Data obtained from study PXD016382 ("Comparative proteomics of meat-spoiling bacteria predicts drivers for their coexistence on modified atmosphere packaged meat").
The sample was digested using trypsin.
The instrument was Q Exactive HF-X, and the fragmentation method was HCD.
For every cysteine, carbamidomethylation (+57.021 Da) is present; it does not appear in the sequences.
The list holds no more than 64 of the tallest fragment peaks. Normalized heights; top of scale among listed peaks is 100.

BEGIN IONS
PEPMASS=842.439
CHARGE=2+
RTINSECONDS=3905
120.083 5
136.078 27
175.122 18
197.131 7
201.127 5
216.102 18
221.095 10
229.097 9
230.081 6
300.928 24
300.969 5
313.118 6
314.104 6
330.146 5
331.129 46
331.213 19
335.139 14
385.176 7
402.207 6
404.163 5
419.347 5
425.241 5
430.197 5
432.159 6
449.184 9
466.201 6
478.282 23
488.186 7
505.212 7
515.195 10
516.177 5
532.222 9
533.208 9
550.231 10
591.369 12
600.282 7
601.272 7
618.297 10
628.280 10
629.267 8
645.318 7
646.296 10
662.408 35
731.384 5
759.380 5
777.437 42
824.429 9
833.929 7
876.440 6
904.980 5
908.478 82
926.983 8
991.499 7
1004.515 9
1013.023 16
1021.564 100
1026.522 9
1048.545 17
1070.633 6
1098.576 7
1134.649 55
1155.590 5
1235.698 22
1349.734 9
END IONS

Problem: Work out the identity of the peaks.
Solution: y1 +R = 175.122; y3 +GV = 331.213; y4 +F = 478.282; y5 +L = 591.369; y6 +A = 662.408; y7 +D = 777.437; y8 +M = 908.478; y9 +L = 1021.564; y10 +L = 1134.649; y11 +T = 1235.698; y12 +N = 1349.734; b2 +YG = 221.095; b3 +N = 335.139; b4 +N = 449.184; b5 +T = 550.231; b4-NH3 = 432.159; b5-H2O = 532.222; b5-NH3 = 533.208; b6-NH3 = 646.296; b7-NH3 = 759.380; p-NH3^2 = 833.929; int NT = 216.102; int NN = 229.097; int NNT = 330.146; F immonium = 120.083; Y immonium = 136.078

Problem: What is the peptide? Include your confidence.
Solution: YGNNTLLMDALFGVR
How sure: almost certain
Not ruled out: n/a

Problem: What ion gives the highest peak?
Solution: m/z 1021.564 is due to y9, that is, the last 9 residues (LMDALFGVR), charge 1+.

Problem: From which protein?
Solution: Copper ABC transporter permease (CNY62_04030, A0A1D2LZ09, Brochothrix thermosphacta), residues 551 to 565; it is shared, with other genes numbering 1.

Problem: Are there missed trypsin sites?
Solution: Missed cleavages: none.